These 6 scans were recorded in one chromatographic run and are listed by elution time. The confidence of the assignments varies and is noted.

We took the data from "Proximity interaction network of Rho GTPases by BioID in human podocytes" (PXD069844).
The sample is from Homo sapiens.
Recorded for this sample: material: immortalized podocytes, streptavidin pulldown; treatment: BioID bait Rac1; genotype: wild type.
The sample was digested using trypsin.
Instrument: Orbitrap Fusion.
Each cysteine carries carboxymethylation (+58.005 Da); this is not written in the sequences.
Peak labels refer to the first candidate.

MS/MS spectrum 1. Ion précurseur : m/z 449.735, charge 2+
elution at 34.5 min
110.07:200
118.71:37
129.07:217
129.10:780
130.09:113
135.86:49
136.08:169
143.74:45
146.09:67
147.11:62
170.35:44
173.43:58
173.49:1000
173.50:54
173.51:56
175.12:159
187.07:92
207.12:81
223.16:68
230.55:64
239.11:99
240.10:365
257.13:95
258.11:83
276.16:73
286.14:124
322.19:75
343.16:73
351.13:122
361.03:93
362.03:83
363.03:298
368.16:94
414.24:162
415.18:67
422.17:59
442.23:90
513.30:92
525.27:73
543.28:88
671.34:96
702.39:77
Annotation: nothing assigned
Call: unknown

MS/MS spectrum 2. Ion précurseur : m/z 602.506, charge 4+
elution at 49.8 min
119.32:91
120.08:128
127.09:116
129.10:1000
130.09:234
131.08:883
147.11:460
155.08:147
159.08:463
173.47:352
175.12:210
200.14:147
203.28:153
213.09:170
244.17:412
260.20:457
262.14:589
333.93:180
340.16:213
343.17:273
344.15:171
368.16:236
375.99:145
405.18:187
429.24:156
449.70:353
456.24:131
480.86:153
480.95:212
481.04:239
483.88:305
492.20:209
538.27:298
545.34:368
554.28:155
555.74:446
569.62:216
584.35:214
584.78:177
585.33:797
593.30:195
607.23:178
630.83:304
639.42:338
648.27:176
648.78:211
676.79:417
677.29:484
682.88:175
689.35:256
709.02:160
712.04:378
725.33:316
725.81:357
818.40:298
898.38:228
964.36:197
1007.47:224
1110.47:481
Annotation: nothing assigned
Call: not identified

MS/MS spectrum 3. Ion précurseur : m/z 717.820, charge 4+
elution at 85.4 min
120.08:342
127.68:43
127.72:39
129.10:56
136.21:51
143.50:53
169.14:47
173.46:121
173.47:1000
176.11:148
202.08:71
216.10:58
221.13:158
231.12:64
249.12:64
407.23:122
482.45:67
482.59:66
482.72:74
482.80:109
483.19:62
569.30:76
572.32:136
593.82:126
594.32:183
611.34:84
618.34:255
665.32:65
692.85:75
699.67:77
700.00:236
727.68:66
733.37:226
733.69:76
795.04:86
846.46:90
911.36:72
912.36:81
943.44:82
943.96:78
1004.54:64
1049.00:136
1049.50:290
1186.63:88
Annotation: nothing assigned
Call: no peptide assigned

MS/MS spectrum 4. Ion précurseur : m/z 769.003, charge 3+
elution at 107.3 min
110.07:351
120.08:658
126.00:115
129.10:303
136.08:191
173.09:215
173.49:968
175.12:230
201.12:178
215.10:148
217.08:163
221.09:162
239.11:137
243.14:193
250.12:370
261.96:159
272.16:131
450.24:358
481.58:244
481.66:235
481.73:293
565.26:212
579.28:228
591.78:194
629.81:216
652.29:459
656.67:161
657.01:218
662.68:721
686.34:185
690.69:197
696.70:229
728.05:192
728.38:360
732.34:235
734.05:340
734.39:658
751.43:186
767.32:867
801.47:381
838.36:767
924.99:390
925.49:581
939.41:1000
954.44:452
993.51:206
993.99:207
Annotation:
  120.08 F immonium
  175.12 y1
  272.16 b3
  450.24 y4
  565.26 y5
  652.29 y6
  767.32 y7
  838.36 y8
  939.41 y9
Call: SALEAESESLDSFTADSDSTSR [90%]
Residues whose order the peaks leave open: S1-L3, E4-F13, S19-S21

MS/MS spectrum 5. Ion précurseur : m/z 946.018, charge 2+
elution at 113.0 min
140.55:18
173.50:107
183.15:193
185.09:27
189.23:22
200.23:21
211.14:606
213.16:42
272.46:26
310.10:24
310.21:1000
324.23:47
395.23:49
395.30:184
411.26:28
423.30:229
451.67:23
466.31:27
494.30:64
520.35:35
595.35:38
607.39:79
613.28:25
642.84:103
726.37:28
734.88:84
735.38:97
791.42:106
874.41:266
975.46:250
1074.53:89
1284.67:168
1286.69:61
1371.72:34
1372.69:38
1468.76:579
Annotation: nothing assigned
Call: not identified

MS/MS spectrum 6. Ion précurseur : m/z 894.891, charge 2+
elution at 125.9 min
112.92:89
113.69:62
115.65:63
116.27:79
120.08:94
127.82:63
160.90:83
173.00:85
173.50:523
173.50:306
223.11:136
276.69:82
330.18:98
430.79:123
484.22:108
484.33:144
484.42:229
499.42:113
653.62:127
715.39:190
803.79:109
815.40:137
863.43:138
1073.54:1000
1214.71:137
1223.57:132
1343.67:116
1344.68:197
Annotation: nothing assigned
Call: none found